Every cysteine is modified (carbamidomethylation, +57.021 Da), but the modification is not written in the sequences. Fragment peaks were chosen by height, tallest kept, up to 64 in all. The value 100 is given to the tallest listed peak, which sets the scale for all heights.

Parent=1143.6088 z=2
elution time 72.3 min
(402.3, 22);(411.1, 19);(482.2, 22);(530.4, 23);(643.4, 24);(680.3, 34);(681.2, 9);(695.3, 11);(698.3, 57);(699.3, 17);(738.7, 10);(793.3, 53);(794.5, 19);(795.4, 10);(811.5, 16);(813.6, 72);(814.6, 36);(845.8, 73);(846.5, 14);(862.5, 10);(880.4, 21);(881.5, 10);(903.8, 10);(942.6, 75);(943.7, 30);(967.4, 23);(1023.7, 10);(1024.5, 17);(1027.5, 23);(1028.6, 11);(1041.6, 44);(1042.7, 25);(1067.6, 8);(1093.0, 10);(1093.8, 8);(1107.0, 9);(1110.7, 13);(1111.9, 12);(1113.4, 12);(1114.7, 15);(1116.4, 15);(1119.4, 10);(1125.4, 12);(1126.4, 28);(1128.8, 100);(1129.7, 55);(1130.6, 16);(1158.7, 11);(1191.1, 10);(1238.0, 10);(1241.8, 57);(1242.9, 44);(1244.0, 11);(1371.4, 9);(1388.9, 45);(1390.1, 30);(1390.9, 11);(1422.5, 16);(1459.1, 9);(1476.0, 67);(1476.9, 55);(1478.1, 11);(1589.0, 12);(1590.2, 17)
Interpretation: (-17.03)-QEIGADTLSFLSVEGLLKGIGR [confident]
Modified residues: cyclisation to pyroglutamate on the N-terminus; Calculated mass: 2285.2267 Da; Precursor mass error: -10.3 ppm; Bond coverage: 15 of 21; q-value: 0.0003; Protein's organism: Bacillus subtilis; Neutral mass: 2285.203 Da; Order not fixed by the main ion series: Q1-I3, G15-L16, G19-R22
Peaks accounted for:
- y(4), 402.3
- b(4), 411.1
- b(5), 482.2
- y(5), 530.4
- y(6), 643.4
- b(7)-H2O, 680.3
- y(13)++, 695.3
- b(7), 698.3
- b(7) M+1, 699.3
- y(14)++, 738.7
- b(8)-H2O, 793.3
- b(8), 811.5
- y(8), 813.6
- y(8) M+1, 814.6
- y(16)++, 845.8
- b(9)-H2O, 880.4
- y(9), 942.6
- y(9) M+1, 943.7
- y(19)++, 967.4
- y(10)-H2O or y(20)++, 1023.7
- b(10)-H2O, 1027.5
- y(10), 1041.6
- y(10) M+1, 1042.7
- y(11)-H2O, 1110.7
- y(11), 1128.8
- y(11) M+1, 1129.7
- b(11), 1158.7
- y(12), 1241.8
- y(12) M+1, 1242.9
- y(13), 1388.9
- y(13) M+1, 1390.1
- y(14), 1476.0
- y(14) M+1, 1476.9
- y(15), 1589.0

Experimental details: Sample source (organism): Bacillus subtilis subsp. subtilis str. 168. Recorded for this sample: strain: 168 trp+; material: cells (intracellular proteins); extract: Arg-C digest; method: LTQ Orbitrap Elite, CID. Precursors were fragmented using CID. Low-resolution MS/MS; allow 0.5 m/z on fragment masses.